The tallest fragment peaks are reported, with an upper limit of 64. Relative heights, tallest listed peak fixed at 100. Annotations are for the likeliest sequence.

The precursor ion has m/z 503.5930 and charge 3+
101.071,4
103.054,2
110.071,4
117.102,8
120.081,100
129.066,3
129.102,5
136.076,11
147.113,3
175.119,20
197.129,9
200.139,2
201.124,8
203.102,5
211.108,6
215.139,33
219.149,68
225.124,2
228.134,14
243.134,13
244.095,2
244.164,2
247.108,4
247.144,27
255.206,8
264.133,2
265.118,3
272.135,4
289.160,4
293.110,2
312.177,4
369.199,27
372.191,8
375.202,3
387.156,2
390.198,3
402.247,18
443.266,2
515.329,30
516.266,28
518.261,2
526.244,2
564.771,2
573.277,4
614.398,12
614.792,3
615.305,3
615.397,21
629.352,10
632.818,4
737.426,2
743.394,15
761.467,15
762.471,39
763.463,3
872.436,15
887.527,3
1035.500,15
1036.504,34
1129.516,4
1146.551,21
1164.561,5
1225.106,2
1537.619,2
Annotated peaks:
101.071 → Q immonium
110.071 → H immonium
120.081 → F immonium
136.076 → Y immonium
175.119 → y(1)
200.139 → VQ-CO internal
219.149 → a(2)
228.134 → VQ internal
244.095 → EN internal
247.144 → b(2)
265.118 → YE-CO internal
293.110 → YE internal
312.177 → y(2)
369.199 → y(3)
375.202 → FVQ internal
516.266 → y(4)
573.277 → y(9)-H2O^2
629.352 → y(5)
743.394 → y(6)
872.436 → y(7)
1035.500 → y(8)
Match: VFVQYENLFGHR
Confidence: secure, 99%
Modifications: none; Theoretical neutral mass: 1507.7572 Da; Precursor error: -0.0 ppm; Bonds covered: 9 of 11; Species: Drosophila melanogaster; Residues the ladder does not order: V1-F2, V3-Q4

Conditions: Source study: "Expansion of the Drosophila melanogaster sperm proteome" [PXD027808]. The sample is from Drosophila melanogaster. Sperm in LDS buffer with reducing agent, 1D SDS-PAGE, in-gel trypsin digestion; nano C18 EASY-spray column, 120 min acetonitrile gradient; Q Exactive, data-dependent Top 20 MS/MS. The sample: strain: w1118; material: sperm from seminal vesicles; time: 7 days old; medium: cornmeal medium. Protein cleavage by trypsin. Note that the instrument was Q Exactive.